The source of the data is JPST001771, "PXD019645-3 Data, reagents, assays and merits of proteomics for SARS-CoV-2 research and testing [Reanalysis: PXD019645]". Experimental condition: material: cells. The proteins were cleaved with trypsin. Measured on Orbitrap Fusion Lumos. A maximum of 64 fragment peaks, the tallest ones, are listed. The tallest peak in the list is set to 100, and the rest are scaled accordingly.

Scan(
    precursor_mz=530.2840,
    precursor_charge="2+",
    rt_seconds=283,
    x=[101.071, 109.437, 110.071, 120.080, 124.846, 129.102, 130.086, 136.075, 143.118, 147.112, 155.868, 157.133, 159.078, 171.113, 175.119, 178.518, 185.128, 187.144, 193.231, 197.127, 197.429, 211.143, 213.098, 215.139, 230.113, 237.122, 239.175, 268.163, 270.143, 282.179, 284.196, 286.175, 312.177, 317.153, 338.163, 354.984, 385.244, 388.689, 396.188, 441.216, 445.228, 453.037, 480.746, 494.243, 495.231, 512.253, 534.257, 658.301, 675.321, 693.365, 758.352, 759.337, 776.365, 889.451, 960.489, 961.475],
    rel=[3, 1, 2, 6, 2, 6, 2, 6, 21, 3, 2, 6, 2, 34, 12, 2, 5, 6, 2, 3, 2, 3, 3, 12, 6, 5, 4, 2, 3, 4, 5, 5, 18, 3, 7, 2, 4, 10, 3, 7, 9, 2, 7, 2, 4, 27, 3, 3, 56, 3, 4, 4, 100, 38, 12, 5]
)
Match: VAITYAEHR
Est. probability: 99%
Modified residues: none | Molecular formula: C47H74N14O14
Explained peaks:
110.07	imm H
136.08	imm Y
143.12	a2
157.13	int(AI-28)
171.11	b2
175.12	y1
185.13	int(AI)
187.14	int(IT-28)
197.13	int(IT-18)
215.14	int(IT)
268.16	int(AIT-18)
284.20	b3
286.18	int(AIT)
312.18	y2
338.16	y5^2
385.24	b4
388.69	y6^2
441.22	y3
445.23	y7^2
480.75	y8^2
494.24	y4-18
495.23	y4-17
512.25	y4
658.30	y5-17
675.32	y5
758.35	y6-18
759.34	y6-17
776.37	y6
889.45	y7
960.49	y8